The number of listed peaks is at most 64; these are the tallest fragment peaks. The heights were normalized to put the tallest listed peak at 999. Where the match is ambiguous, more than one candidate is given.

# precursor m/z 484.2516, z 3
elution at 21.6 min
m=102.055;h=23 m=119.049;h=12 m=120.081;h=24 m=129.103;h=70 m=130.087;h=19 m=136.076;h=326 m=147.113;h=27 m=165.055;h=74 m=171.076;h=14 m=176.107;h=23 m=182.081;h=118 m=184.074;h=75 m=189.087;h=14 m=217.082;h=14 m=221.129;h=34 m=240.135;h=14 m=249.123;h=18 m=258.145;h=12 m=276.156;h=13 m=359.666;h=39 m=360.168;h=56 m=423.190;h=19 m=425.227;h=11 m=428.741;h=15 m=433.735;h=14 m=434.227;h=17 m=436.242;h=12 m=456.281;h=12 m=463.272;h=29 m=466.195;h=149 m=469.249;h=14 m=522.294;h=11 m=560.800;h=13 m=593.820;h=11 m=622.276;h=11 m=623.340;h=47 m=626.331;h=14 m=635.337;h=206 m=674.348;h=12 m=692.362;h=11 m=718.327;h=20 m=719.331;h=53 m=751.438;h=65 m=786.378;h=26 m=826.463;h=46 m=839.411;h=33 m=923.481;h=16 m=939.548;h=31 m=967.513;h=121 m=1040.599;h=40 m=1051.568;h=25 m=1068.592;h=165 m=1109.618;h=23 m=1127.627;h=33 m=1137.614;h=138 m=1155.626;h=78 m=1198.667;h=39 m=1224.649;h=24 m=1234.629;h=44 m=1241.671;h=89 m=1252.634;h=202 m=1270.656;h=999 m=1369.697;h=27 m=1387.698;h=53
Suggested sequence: RQRQKELESNY
Probability: 99%
Theoretical neutral mass: 1449.7324 Da
Precursor error: +0.4 ppm
Matched intensity: 36%
Bond coverage: 5 of 10
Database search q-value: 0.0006
Source protein: Protein OS-9 (OS9, Q13438)
Location: 637-647
Species: Homo sapiens
Precursor neutral mass: 1449.733 Da
Order not shown by the fragments: R1-E6
Fragment assignments: y1 = 182.081, b6 = 826.463, b7 = 939.548, b8 = 1068.592, b9 = 1155.626, b10 2+ = 635.337, b8-NH3 = 1051.568, b9-H2O = 1137.614, b10-NH3 = 1252.634, b10-H2O 2+ = 626.331, a8 = 1040.599, a9 = 1127.627, E immonium = 102.055, Y immonium = 136.076

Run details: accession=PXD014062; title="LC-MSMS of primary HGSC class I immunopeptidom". Taxon: Homo sapiens. Experimental condition: material: ovarian tumor tissue; clinical group: high-grade serous ovarian carcinoma; extract: MHC class I immunoprecipitated peptides (W6/32). The peptides under study were measured in the absence of a protease digestion step. Acquisition was done on Q Exactive HF.